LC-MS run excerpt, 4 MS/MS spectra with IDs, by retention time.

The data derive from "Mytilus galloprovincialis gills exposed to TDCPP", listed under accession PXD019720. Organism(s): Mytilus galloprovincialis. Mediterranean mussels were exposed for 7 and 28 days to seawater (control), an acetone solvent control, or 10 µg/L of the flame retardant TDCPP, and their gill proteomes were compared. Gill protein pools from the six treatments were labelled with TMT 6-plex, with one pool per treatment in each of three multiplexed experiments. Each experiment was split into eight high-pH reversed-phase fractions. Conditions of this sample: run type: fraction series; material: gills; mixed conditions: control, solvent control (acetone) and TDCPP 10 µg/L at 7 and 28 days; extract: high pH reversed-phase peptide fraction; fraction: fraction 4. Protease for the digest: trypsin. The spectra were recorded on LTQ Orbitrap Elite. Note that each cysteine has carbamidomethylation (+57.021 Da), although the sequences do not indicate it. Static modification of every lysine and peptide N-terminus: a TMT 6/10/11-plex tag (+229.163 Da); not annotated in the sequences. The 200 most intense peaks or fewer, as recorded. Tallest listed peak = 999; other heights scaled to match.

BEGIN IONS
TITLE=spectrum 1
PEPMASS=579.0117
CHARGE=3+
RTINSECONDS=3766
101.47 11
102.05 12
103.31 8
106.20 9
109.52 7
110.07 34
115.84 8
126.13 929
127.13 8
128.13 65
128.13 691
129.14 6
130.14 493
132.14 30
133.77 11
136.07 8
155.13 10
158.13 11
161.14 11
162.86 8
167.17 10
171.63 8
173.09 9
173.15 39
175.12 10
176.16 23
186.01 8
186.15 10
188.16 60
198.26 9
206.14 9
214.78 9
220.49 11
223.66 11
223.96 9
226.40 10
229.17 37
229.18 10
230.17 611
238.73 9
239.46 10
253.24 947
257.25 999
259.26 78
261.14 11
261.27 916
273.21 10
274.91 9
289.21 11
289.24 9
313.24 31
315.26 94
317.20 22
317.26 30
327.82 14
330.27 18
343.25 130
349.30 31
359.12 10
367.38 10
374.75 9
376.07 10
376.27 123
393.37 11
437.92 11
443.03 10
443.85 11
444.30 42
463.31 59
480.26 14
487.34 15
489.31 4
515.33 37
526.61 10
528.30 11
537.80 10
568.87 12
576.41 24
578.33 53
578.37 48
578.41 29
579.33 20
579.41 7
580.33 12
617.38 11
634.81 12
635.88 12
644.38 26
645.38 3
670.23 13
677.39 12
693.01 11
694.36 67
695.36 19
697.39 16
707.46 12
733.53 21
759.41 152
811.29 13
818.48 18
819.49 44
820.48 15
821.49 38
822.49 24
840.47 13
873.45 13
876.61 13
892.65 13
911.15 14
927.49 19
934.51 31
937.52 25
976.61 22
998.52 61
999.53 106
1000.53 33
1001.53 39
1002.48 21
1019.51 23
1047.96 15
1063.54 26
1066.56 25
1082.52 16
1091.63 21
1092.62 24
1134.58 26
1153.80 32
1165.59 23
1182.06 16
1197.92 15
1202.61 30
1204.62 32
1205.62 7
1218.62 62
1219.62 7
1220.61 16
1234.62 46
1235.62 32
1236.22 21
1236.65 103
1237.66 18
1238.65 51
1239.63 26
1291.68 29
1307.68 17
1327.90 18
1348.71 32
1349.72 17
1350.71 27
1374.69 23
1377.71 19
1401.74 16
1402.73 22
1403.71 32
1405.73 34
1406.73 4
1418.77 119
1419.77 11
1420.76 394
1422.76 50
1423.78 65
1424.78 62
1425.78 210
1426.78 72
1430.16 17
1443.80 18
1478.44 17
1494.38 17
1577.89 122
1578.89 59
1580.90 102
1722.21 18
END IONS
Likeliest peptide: ITAEDNEKK (prob. 90%)
Chemical formula: C67[13C]12H134N15[15N]3O24 | Bonds covered: 8 of 8 | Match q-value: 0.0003 | Stretches of unproven order: none
Peak identities: 376.27 is y1 | 733.53 is y2 | 976.61 is y4 | 1091.63 is y5 | 343.25 is b1 | 444.30 is b2 | 515.33 is b3 | 644.38 is b4 | 759.41 is b5 | 873.45 is b6 | 1002.48 is b7 | 315.26 is a1 | 487.34 is a3 | 102.05 is imm E | 230.17 is cleaved tag | 126.13 is reporter | 127.13 is reporter | 128.13 is reporter | 128.13 is reporter | 129.14 is reporter | 130.14 is reporter | 645.38 is b4 M+1

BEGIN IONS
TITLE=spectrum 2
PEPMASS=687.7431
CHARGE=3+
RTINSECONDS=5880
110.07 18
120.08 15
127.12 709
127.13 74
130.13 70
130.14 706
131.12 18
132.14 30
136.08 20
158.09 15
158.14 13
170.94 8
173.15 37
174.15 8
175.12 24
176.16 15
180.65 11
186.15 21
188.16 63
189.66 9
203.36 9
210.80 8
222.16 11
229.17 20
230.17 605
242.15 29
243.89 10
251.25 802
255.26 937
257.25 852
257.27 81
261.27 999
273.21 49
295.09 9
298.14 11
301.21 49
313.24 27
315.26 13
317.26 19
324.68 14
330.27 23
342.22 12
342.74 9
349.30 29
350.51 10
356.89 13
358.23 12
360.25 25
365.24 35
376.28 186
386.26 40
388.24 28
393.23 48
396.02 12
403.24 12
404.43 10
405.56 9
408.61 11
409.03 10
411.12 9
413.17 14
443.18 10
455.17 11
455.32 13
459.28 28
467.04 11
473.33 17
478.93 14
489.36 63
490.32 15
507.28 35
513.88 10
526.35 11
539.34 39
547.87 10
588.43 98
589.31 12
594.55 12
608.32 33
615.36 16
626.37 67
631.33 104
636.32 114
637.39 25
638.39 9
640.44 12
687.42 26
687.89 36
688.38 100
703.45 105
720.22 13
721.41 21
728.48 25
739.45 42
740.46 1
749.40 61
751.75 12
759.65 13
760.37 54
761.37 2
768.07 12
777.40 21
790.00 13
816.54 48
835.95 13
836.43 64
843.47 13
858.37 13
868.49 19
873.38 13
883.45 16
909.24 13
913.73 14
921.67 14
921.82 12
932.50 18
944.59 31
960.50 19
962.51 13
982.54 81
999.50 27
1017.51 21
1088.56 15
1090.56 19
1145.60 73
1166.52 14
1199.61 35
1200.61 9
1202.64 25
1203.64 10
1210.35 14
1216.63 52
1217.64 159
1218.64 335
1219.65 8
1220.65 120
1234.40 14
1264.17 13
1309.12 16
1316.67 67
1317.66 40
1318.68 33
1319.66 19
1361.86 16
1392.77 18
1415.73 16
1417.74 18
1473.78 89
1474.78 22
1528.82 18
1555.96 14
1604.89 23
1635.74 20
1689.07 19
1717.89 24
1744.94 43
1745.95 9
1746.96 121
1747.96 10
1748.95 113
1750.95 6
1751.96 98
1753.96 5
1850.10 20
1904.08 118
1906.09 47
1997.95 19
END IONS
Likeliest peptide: ASAGDEKQIDVIK (prob. 90%)
Chemical formula: C82[13C]12H160N19[15N]3O28 | Bonds covered: 11 of 12 | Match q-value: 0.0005 | Stretches of unproven order: G4-D5
Peak identities: 376.28 is y1 | 489.36 is y2 | 588.43 is y3 | 703.45 is y4 | 816.54 is y5 | 944.59 is y6 | 301.21 is b1 | 388.24 is b2 | 459.28 is b3 | 631.33 is b5 | 760.37 is b6 | 1473.78 is b10 | 843.47 is b12(2+) | 273.21 is a1 | 360.25 is a2 | 230.17 is cleaved tag | 127.12 is reporter | 127.13 is reporter | 130.13 is reporter | 130.14 is reporter | 761.37 is b6 M+1 | 1474.78 is b10 M+1

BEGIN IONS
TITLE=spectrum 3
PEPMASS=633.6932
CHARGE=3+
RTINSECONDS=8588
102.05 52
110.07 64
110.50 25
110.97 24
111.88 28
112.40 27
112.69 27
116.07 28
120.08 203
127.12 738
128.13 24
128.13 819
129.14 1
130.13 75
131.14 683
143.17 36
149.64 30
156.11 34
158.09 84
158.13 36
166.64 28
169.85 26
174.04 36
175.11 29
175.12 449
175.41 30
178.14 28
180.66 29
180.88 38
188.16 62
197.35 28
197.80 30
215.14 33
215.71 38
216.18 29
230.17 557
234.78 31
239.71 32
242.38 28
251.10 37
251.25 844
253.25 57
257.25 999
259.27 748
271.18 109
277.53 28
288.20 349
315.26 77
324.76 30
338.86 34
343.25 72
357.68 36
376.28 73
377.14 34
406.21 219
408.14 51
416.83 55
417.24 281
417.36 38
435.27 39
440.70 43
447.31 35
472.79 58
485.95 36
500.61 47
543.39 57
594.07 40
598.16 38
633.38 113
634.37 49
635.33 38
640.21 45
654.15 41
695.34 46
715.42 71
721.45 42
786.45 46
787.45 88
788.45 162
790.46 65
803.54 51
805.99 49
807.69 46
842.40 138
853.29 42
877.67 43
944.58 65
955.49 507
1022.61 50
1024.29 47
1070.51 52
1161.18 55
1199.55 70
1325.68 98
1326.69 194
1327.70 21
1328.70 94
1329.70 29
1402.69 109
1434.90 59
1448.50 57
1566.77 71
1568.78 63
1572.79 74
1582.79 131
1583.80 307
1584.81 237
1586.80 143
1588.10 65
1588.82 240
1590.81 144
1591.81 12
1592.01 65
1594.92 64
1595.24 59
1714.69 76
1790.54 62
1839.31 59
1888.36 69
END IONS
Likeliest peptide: LKEDLFYDEIR (prob. 99%)
Chemical formula: C82[13C]8H141N17[15N]2O25 | Bonds covered: 9 of 10 | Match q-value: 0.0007 | Stretches of unproven order: Y7-D8
Peak identities: 175.12 is y1 | 288.20 is y2 | 417.24 is y3 | 695.34 is y5 | 842.40 is y6 | 955.49 is y7 | 1070.51 is y8 | 1199.55 is y9 | 343.25 is b1 | 944.58 is b4 | 472.79 is b4(2+) | 158.09 is y1-17 | 271.18 is y2-17 | 315.26 is a1 | 408.14 is int YDE | 715.42 is int KEDL | 102.05 is imm E | 120.08 is imm F | 230.17 is cleaved tag | 127.12 is reporter | 128.13 is reporter | 128.13 is reporter | 129.14 is reporter | 130.13 is reporter | 131.14 is reporter

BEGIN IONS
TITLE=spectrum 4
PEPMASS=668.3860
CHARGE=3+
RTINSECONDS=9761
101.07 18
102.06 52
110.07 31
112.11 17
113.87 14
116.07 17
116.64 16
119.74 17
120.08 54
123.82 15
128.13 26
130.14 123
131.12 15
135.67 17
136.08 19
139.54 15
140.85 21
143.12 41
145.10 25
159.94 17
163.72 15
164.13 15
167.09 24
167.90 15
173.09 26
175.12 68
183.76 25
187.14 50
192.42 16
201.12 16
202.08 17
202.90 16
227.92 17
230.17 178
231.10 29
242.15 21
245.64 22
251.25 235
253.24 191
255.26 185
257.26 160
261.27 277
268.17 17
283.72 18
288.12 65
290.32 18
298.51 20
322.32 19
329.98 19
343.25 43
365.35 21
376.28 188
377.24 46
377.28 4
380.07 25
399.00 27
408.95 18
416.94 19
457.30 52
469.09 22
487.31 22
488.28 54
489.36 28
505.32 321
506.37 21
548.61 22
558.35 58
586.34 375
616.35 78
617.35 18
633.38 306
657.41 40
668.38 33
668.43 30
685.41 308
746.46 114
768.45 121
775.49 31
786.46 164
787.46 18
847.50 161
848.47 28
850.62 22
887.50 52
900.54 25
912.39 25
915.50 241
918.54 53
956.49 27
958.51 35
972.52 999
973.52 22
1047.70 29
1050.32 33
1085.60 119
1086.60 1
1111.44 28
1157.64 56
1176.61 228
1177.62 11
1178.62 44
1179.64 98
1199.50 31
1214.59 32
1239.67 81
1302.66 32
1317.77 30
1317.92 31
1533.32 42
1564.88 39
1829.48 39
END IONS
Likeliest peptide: LNEVTEGIATLQEK (prob. 99%)
Chemical formula: C82[13C]8H153N19[15N]2O29 | Bonds covered: 12 of 13 | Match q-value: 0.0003 | Stretches of unproven order: A9-T10
Peak identities: 376.28 is y1 | 505.32 is y2 | 633.38 is y3 | 746.46 is y4 | 918.54 is y6 | 343.25 is b1 | 457.30 is b2 | 586.34 is b3 | 685.41 is b4 | 786.46 is b5 | 915.50 is b6 | 972.52 is b7 | 1085.60 is b8 | 487.31 is y2-18 | 616.35 is y3-17 | 900.54 is y6-18 | 768.45 is b5-18 | 1239.67 is b10-18 | 558.35 is a3 | 657.41 is a4 | 887.50 is a6 | 668.38 is parent(3+) | 145.10 is int AT-28 | 173.09 is int AT | 201.12 is int VT | 231.10 is int TE | 242.15 is int LQ | 288.12 is int TEG | 101.07 is imm Q | 102.06 is imm E | 230.17 is cleaved tag | 128.13 is reporter | 130.14 is reporter | 377.28 is y1 M+1 | 617.35 is y3-17 M+1 | 787.46 is b5 M+1 | 973.52 is b7 M+1 | 1086.60 is b8 M+1